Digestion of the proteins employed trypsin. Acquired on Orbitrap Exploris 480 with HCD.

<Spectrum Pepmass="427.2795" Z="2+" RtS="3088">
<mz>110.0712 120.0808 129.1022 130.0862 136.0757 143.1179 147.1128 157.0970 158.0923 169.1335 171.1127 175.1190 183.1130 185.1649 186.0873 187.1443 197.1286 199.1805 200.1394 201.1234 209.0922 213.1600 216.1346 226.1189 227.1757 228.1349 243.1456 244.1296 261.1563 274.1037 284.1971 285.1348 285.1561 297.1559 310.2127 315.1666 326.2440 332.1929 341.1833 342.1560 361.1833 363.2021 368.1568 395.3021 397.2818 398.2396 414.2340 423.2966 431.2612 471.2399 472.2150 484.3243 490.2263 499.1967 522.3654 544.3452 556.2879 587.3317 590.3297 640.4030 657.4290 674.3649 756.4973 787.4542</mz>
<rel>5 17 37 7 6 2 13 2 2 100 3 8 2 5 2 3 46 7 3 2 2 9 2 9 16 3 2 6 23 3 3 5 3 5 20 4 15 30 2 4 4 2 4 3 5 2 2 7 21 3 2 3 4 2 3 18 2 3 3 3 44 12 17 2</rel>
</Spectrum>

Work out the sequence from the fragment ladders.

The neutral mass of the precursor (m/z 427.2795, 2+) is 852.544 Da.

y ions read from the C-terminal end; the starting point is water plus a proton (19.018):
y1 147.1128: +128.0950 = K
y2 261.1563: +114.0435 = N
y3 332.1929: +71.0366 = A
y4 431.2612: +99.0683 = V
y5 544.3452: +113.0840 = L/I
y6 657.4290: +113.0838 = L/I
y7 756.4973: +99.0683 = V
Intact peptide (MH+) less the final y ion: 97.05 = P

b ions, from the N-terminus, starting at a proton (1.007):
b2 197.1286: +196.1213 = a gap, perhaps P + V
b3 310.2127: +113.0841 = L/I
b4 423.2966: +113.0839 = L/I
b5 522.3654: +99.0688 = V
Beyond the last b ion, up to the whole peptide (MH+, less water): 313.18 = a gap that this step does not resolve

The spectrum matches PVLLVANK, whose calculated mass is 852.543 Da. These steps cannot tell L from I.

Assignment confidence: very high, 99%
Labelled peaks: y1-H2O 129.10; y1-NH3 130.09; int VA-CO 143.12; y1 147.11; int AN-CO 158.09; a2 169.13; int VA 171.11; int VL-CO 185.16; int AN 186.09; b2 197.13; int LL-CO 199.18; int VL 213.16; y4++ 216.13; int LL 227.18; y2-H2O 243.15; y2-NH3 244.13; y2 261.16; int LVA 284.20; int VAN 285.16; b3 310.21; y3-NH3 315.17; int VLL 326.24; y3 332.19; a4 395.30; int LLVA 397.28; int LVAN 398.24; y4-NH3 414.23; b4 423.30; y4 431.26; b5 522.37; y5 544.35; y6-NH3 640.40; y6 657.43; y7 756.50